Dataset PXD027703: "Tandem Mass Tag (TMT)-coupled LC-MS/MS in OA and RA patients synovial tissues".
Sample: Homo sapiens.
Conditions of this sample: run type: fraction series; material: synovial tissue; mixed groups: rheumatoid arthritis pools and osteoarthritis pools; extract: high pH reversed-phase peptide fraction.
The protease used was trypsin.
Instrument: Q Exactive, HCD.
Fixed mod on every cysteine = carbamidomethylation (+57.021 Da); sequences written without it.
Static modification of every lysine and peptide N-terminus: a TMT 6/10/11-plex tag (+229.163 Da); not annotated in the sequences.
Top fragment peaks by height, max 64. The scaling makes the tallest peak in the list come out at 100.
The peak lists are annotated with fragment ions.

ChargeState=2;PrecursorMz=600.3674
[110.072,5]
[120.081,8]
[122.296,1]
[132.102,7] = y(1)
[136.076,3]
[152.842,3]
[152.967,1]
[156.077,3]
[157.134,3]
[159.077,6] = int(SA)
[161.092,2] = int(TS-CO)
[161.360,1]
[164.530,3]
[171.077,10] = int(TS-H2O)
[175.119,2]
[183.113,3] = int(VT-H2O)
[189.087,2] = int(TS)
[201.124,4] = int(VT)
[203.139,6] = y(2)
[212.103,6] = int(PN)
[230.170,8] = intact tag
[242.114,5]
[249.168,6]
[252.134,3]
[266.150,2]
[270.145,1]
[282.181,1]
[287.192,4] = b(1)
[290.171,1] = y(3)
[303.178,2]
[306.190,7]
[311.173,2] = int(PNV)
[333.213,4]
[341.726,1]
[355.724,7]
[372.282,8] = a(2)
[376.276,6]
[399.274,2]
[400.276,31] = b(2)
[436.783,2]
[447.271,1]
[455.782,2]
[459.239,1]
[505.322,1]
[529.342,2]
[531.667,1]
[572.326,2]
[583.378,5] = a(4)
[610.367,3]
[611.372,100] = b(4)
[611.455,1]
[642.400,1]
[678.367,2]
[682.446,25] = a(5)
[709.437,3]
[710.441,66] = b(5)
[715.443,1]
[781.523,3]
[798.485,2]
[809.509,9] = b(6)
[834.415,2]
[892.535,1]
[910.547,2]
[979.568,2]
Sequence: GLPNVVTSAI
Confidence: 0.99
Mods: only the fixed ones
Monoisotopic mass: 1198.7124 Da
Mass error: +6.5 ppm
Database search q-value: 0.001
Source protein: Proteoglycan 4 (PRG4, Q92954)
Protein positions: 1345-1354
Neutral mass: 1198.720 Da
Residues the ladder does not order: P3-N4